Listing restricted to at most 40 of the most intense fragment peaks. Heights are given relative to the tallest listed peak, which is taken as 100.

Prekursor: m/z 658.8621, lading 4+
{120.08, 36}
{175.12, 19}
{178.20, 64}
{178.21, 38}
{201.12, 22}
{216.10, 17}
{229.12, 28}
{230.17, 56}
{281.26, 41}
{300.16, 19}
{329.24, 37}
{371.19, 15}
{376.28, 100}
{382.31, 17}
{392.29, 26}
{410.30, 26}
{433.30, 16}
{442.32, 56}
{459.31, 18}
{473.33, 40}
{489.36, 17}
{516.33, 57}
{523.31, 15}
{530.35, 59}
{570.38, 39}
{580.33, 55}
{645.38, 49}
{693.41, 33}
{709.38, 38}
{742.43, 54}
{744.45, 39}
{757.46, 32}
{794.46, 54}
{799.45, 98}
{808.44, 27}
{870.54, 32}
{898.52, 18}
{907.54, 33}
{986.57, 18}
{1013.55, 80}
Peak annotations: y1 +K[TMT6plex] = 376.28 | y2 +M[Oxidation] = 523.31 | y3 +G = 580.33 | y4 +E = 709.38 | y5 +V = 808.44 | b1 +[TMT6plex]-V = 329.24 | b2 +I = 442.32 | b3 +Q = 570.38 | b5 +GD = 742.43 | b6 +G = 799.45 | b7 +V = 898.52 | b8 +D = 1013.55 | y2-64 = 459.31 | y3-64 = 516.33 | y4-64 = 645.38 | y5-64 = 744.45 | y7-64 = 986.57 | internal-DI-28 = 201.12 | internal-NT = 216.10 | internal-DI = 229.12 | internal-LQE = 371.19 | tag ion = 230.17
Peptide: [TMT6plex]-VIQGDGVDINTLQEIVEGM[Oxidation]K[TMT6plex]
Estimated probability: 99%
Close rivals: none found
Mods: a TMT 6/10/11-plex tag on the N-terminus, oxidation on M19 and a TMT 6/10/11-plex tag on K20
Elemental formula: C108[13C]8H196N26[15N]2O38S
Intensity explained: 61%
Backbone bonds with an ion: 12 of 19
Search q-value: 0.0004
Source protein: Nicotinamide phosphoribosyltransferase (Nampt, Q99KQ4)
Position in protein: 350-369
Taxon: Mus musculus
Precursor neutral mass: 2631.419 Da
Order taken from the database: G4-D5, I9-I15

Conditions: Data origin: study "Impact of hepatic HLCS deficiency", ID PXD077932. Sampled organism(s): Mus musculus. The enzyme used for digestion was trypsin. The peptide ions were fragmented by HCD; the mass spectrometer was Orbitrap Fusion Lumos.